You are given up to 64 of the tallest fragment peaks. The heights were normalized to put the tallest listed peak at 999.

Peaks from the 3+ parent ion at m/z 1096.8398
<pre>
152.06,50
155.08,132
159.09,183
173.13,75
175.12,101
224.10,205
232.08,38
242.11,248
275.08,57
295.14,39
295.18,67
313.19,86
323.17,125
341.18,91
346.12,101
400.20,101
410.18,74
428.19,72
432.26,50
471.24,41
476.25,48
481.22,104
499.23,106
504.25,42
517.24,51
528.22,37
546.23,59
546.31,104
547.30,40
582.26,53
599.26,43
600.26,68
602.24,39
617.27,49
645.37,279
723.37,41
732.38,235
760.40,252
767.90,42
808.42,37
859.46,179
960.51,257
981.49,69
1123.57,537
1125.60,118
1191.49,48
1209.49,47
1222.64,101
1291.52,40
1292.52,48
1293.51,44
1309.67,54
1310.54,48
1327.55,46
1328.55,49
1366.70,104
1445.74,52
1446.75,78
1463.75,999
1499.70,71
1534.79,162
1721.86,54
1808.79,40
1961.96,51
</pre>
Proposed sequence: TVC(+57.02)NAAGQC(+57.02)YTTPGSWAPGSVYTVDVNSGLR [firm]
Elemental formula: C140H214N40O48S2
Calculated monoisotopic mass: 3287.4976 Da
Explained intensity: 75%
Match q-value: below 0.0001
Protein's organism: Ruegeria pomeroyi
Measured neutral mass: 3287.498 Da
Peaks accounted for: 1463.75 -> y14, 1123.57 -> y10, 645.37 -> y6, 960.51 -> y9, 760.40 -> y7, 242.11 -> internal-PGS, 732.38 -> y14 2+, 224.10 -> internal-PGS-H2O, 159.09 -> Imm-W, 859.46 -> y8, 1534.79 -> y15, 155.08 -> internal-PG, 499.23 -> internal-PGSWA, 1366.70 -> y13, 1222.64 -> y11, 346.12 -> internal-C(+57.02)NA, 175.12 -> y1, 341.18 -> internal-PGSV, 1446.75 -> y14-H2O isotope, 173.13 -> a2, 428.19 -> internal-PGSW, 981.49 -> y19 2+, 546.23 -> b5, 275.08 -> internal-C(+57.02)N, 1309.67 -> y12, 1445.74 -> y14-H2O, 1961.96 -> y19, 432.26 -> y4, 1328.55 -> b12 isotope, 617.27 -> b6, 1327.55 -> b12, 599.26 -> b6-H2O, 767.90 -> y15 2+, 723.37 -> y14-H2O 2+, 528.22 -> b5-H2O

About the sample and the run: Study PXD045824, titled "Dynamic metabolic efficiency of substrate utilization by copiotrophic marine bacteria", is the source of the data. Species in the dataset: Alteromonas macleodii and Ruegeria pomeroyi DSS-3. Experimental condition: strain: DSS-3; material: cells; medium: glucose + acetate. Protein cleavage by trypsin. Acquisition instrument: Orbitrap Fusion.